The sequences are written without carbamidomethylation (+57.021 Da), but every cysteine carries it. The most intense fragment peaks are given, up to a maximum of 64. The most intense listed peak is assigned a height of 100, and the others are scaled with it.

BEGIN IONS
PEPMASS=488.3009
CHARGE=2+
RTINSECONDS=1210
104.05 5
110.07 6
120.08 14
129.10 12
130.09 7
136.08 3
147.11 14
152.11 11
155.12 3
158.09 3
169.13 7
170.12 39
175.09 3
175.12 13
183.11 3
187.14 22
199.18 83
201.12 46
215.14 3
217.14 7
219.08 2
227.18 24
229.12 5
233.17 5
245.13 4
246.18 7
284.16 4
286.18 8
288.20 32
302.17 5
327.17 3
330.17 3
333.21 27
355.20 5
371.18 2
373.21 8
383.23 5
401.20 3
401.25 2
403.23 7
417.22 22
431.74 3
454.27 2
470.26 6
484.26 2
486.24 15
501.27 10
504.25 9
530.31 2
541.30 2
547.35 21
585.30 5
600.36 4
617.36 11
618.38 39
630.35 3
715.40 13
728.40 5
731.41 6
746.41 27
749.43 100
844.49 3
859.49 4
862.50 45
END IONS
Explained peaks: 147.11 y1 | 246.18 y2 | 333.21 y3 | 547.35 y4 | 618.38 y5 | 749.43 y6 | 862.50 y7 | 227.18 b2 | 129.10 y1-H2O | 130.09 y1-NH3 | 199.18 a2 | 217.14 internal LM-CO | 245.13 internal LM | 284.16 internal K(hib)S-H2O | 286.18 internal AK(hib) | 302.17 internal K(hib)S | 355.20 internal AK(hib)S-H2O | 373.21 internal AK(hib)S | 417.22 internal MAK(hib) | 504.25 internal MAK(hib)S | 530.31 internal LMAK(hib) | 104.05 Imm-M
Candidate: ILMAK(hib)SVK (confidence 90%)
Modifications: hydroxyisobutyrylation on K5
Calculated monoisotopic mass: 974.5834 Da
Precursor error: +3.9 ppm
Explained intensity: 56%
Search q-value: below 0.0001
Organism: Mus musculus
Neutral mass: 974.587 Da

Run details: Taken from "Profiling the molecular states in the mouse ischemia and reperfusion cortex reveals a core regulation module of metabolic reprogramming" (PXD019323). Taxonomy: Mus musculus. The peptides result from digestion with trypsin. Fragmentation was carried out by HCD, with Q Exactive Plus as the instrument.